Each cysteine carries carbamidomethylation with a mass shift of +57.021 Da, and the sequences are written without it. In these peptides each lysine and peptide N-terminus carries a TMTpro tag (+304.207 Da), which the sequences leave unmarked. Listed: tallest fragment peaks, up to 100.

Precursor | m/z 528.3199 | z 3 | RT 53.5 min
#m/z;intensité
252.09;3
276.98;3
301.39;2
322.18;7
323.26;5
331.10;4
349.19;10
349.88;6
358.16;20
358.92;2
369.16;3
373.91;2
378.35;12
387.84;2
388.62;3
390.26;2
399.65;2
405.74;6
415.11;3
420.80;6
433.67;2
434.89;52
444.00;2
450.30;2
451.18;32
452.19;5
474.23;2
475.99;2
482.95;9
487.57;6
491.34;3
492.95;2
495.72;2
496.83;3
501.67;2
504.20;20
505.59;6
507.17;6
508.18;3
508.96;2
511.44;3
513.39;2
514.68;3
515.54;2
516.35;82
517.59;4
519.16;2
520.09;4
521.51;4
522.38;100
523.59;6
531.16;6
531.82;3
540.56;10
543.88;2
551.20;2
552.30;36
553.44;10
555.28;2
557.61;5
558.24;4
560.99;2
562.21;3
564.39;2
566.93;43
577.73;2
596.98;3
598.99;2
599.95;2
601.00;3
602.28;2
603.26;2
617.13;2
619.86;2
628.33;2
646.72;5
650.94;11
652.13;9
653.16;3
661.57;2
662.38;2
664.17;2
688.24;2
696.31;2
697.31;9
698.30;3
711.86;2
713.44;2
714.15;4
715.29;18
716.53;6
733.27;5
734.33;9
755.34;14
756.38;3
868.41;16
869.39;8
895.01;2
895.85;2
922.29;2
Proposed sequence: QAPPGLYTK
Estimated probability: 99%
Competing matches: none
Formula: C61[13C]14H121N13[15N]4O19 | Calculated mass: 1581.9376 Da | Precursor error: +0.2 ppm | Share of listed intensity explained: 64% | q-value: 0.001 | Protein match: Argininosuccinate synthase (Ass1, P16460) | Location: 201-209 | Specificity: one end was not made by the enzyme | Order not shown by the fragments: Q1-A2, P3-G5
Assigned peaks: 358.16 y3++; 378.35 b5++; 434.89 b6++; 451.18 y1+; 452.19 y1+ 13C; 504.20 b2+; 516.35 b7++; 522.38 prec-H2O+++; 540.56 y7++; 552.30 y2+; 553.44 y2+ 13C; 566.93 b8++; 697.31 y3-H2O+; 715.29 y3+; 755.34 b5+; 756.38 b5+ 13C; 868.41 b6+; 869.39 b6+ 13C

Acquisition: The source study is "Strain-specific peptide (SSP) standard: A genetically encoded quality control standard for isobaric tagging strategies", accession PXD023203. The sample analysed here came from Mus musculus. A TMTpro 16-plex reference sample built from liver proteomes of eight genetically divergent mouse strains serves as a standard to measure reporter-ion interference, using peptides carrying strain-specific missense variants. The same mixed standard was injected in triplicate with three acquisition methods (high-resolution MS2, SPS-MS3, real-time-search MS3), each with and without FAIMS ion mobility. Sample conditions: material: liver; mixed channels: liver from 8 mouse strains (129S1/SvImJ, A/J, C57BL/6J, CAST/EiJ, NOD/ShiLtJ, NZO/HlLtJ, PWK/PhJ, WSB/EiJ). Proteins were cut into peptides with trypsin. Instrument = Orbitrap Eclipse; fragmentation = CID. Fragment m/z values are accurate only to about 0.5.